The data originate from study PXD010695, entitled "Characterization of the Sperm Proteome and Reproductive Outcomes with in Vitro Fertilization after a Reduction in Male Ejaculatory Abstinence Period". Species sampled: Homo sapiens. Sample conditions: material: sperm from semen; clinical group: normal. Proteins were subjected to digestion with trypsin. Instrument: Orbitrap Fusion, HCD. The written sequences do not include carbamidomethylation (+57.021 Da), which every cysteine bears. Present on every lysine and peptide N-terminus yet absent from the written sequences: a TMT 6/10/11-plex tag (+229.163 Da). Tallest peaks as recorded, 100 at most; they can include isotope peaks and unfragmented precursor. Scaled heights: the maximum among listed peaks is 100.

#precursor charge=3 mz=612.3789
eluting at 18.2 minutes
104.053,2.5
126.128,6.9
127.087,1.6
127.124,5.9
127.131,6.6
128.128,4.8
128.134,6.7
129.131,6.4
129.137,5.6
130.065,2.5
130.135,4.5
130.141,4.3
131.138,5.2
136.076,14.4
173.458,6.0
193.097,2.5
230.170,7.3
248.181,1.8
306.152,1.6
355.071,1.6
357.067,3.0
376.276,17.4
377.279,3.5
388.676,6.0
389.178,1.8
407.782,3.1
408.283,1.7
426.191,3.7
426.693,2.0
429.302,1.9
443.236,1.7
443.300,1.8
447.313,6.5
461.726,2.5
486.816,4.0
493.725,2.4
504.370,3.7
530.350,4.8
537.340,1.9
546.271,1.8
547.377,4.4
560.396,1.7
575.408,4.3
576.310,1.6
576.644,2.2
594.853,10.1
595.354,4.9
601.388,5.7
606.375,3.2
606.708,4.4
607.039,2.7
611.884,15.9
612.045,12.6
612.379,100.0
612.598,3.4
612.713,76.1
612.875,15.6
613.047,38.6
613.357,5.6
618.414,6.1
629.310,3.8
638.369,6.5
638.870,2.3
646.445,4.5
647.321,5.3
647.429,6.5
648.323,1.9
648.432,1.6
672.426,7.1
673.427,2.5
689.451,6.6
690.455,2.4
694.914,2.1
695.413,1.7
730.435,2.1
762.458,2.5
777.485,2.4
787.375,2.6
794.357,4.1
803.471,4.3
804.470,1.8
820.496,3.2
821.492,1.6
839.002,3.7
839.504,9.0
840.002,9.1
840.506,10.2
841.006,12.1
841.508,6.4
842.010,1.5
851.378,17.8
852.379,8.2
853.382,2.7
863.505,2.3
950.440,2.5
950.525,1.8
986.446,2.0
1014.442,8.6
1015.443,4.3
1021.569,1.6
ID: KINASTDSLAK
Confidence: 0.99
Modifications: only the fixed ones | Precursor error: +0.9 ppm | Matched intensity: 56% | Cleavages seen: 8 of 10 | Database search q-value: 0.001 | Taxon: Homo sapiens | Observed mass: 1834.115 Da | Peptide ends: one end was not made by the enzyme | Order taken from the database: K1-N3
Assignments: 126.128 (reporter) | 127.124 (reporter) | 127.131 (reporter) | 128.128 (reporter) | 128.134 (reporter) | 129.131 (reporter) | 129.137 (reporter) | 130.135 (reporter) | 130.141 (reporter) | 131.138 (reporter) | 230.170 (whole tag) | 376.276 (y1) | 377.279 (y1 iso1) | 407.782 (b3^2+) | 408.283 (b3^2+ iso1) | 429.302 (y2-H2O) | 443.300 (b4^2+) | 447.313 (y2) | 486.816 (b5^2+) | 537.340 (b6^2+) | 560.396 (y3) | 594.853 (b7^2+) | 595.354 (b7^2+ iso1) | 606.375 (precursor-H2O^3+) | 606.708 (precursor-NH3^3+) | 607.039 (precursor-NH3^3+ iso1) | 612.379 (precursor^3+) | 612.713 (precursor^3+ iso1) | 613.047 (precursor^3+ iso2) | 638.369 (b8^2+) | 638.870 (b8^2+ iso1) | 647.429 (y4) | 648.432 (y4 iso1) | 694.914 (b9^2+) | 695.413 (b9^2+ iso1) | 730.435 (b10^2+) | 762.458 (y5) | 863.505 (y6) | 1021.569 (y8)